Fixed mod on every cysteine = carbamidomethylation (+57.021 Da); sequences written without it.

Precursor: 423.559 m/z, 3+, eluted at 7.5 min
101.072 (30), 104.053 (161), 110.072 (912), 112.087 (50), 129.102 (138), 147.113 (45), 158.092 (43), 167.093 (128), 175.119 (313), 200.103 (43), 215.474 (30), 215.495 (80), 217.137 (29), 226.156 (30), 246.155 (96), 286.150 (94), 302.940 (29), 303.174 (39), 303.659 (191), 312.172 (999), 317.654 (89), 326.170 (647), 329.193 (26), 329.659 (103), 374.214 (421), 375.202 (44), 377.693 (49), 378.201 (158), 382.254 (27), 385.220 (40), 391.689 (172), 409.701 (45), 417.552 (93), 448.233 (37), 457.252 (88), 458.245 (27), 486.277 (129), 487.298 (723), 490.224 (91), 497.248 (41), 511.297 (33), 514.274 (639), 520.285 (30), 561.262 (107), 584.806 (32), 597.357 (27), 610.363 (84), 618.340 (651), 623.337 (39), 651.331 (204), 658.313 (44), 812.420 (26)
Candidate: RATQGHMIAQR
Confidence in the match: 0.99
Other possibilities: n/a
Explained intensity: 69%; Bond coverage: 8 of 10; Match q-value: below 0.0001; Protein: Proteasome subunit beta (prcB, Q0RLT7); Order not shown by the fragments: R1-T3
Identified fragments: 175.119 = y1 +R | 303.174 = y2 +Q | 374.214 = y3 +A | 487.298 = y4 +I | 618.340 = y5 +M | 378.201 = y6++ +H | 812.420 = y7 +G | 329.193 = b3 +RAT | 457.252 = b4 +Q | 514.274 = b5 +G | 651.331 = b6 +H | 326.170 = b6++ | 391.689 = b7++ +M | 448.233 = b8++ +I | 158.092 = y1-NH3 | 286.150 = y2-NH3 | 497.248 = b5-NH3 | 317.654 = b6-NH3++ | 486.277 = a5 | 623.337 = a6 | 417.552 = prec-H2O+++ | 200.103 = internal AQ | 101.072 = immonium Q | 104.053 = immonium M | 110.072 = immonium H | 112.087 = immonium R-NH3

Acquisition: Source organism: Frankia alni ACN14a. Experimental condition: strain: ACN14a. The enzyme used for digestion was trypsin. Spectrometer: Q Exactive.